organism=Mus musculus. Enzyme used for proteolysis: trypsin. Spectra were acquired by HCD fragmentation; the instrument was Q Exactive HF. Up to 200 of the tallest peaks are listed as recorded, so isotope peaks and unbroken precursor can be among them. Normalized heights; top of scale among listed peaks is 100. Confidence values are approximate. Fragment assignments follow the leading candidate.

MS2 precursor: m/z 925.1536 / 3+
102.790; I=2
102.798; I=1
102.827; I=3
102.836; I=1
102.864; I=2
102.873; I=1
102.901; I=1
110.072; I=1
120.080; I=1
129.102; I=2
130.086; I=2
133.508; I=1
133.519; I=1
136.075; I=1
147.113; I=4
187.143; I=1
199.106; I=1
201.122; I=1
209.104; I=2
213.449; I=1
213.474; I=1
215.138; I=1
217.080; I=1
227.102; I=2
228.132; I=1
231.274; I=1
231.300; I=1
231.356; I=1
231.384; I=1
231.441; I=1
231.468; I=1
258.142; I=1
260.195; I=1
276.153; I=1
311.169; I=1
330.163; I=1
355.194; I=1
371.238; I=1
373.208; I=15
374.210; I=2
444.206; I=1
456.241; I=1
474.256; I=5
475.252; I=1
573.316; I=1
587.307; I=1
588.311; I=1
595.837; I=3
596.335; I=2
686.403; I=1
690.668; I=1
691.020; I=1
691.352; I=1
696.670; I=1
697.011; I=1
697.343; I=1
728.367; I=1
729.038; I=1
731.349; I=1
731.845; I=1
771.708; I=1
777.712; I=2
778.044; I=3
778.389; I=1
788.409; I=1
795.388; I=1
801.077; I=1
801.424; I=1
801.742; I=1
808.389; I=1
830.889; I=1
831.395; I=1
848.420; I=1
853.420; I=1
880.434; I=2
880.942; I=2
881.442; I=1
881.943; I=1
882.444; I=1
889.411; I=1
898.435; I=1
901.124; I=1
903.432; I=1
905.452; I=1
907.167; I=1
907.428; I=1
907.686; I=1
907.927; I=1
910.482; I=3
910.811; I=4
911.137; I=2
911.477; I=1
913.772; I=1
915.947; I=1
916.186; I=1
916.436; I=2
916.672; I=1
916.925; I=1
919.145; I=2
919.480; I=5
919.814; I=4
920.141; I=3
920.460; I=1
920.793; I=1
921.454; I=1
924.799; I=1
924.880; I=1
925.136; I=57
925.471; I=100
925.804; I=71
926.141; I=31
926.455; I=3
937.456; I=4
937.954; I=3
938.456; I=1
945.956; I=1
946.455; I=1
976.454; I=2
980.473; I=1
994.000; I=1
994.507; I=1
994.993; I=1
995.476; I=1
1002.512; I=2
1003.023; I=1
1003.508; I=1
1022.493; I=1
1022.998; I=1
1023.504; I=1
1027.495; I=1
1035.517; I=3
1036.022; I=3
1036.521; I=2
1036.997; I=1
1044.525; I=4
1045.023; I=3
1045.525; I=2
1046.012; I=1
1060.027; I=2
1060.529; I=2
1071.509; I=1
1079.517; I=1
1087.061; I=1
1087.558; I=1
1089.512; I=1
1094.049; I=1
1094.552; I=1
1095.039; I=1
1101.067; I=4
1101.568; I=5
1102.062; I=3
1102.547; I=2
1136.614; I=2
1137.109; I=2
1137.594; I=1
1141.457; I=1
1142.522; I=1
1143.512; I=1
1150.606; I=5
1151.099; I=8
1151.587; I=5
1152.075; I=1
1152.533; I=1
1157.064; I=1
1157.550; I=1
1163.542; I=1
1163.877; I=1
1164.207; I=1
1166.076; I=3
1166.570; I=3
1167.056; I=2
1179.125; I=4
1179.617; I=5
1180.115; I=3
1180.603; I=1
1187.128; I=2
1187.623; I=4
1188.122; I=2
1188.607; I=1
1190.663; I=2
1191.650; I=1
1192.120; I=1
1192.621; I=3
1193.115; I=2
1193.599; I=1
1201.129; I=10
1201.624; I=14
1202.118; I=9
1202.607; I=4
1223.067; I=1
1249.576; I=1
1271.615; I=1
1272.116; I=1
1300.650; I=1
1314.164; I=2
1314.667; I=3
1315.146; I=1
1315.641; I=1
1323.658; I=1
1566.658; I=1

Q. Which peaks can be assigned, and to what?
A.
147.113 y1
276.153 y2
373.208 y3
474.256 y4
573.316 y5
686.403 y6
910.482 y17^2
1094.049 y20^2
801.742 y22^3
215.138 b2
371.238 b3
587.307 b5
1142.522 b10
731.349 b12^2
795.388 b14^2
830.889 b15^2
880.434 b16^2
937.456 b17^2
994.000 b18^2
1044.525 b19^2
1101.067 b20^2
1150.606 b21^2
1201.129 b22^2
1314.164 b24^2
129.102 y1-18
130.086 y1-17
258.142 y2-18
355.194 y3-18
456.241 y4-18
1193.599 y22-17^2
1035.517 b19-18^2
1192.120 b22-18^2
1192.621 b22-17^2
187.143 a2
919.145 p-18^3
919.480 p-17^3
199.106 int TP
201.122 int VT
227.102 int PE
228.132 int NL
120.080 F immonium
136.075 Y immonium
374.210 y3 M+1
588.311 b5 M+1
731.845 b12^2 M+1
831.395 b15^2 M+1
880.942 b16^2 M+1
881.442 b16^2 M+2
881.943 b16^2 M+3
919.814 p-17^3 M+1
920.141 p-17^3 M+2
937.954 b17^2 M+1
938.456 b17^2 M+2
994.507 b18^2 M+1
1036.022 b19-18^2 M+1
1036.521 b19-18^2 M+2
1045.023 b19^2 M+1
1045.525 b19^2 M+2
1094.552 y20^2 M+1
1101.568 b20^2 M+1
1102.062 b20^2 M+2
1151.099 b21^2 M+1
1193.115 b22-17^2 M+1
1201.624 b22^2 M+1
1202.118 b22^2 M+2
1314.667 b24^2 M+1

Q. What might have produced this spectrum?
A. TIRSEGYFGMYRGAAVNLTLVTPEK
Confidence: 99%
Could also be: none